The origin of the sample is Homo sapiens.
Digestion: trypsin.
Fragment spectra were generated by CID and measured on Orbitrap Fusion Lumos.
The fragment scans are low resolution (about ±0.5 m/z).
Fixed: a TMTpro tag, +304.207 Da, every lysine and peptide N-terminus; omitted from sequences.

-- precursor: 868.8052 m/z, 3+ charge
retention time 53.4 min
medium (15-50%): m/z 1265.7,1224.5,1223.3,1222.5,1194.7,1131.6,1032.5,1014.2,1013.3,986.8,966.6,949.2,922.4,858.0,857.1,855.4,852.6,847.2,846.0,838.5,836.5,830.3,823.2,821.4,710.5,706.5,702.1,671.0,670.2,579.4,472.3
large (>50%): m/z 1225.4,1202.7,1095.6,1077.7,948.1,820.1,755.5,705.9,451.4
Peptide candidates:
1. QEQVTAAVAHAVEQQMQK - 99%
Calculated monoisotopic mass: 2603.3987 Da
Mass error: -1.9 ppm
Matched intensity: 56%
Cleavages seen: 11 of 17
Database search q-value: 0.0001
Source protein: Calcium homeostasis endoplasmic reticulum protein (CHERP, Q8IWX8)
Organism: Homo sapiens
Observed mass: 2603.394 Da
Labelled peaks:
- y1, 451.4
- y2, 579.4
- b10++, 670.2
- y9++, 702.1
- b11++, 705.9
- y3, 710.5
- b12++, 755.5
- b13++, 820.1
- y4-NH3, 821.4
- y4, 838.5
- b15++, 948.1
- y5, 966.6
- b7, 1032.5
- b17++, 1077.7
- y6, 1095.6
- b8, 1131.6
- y7, 1194.7
- b9, 1202.7
- y8, 1265.7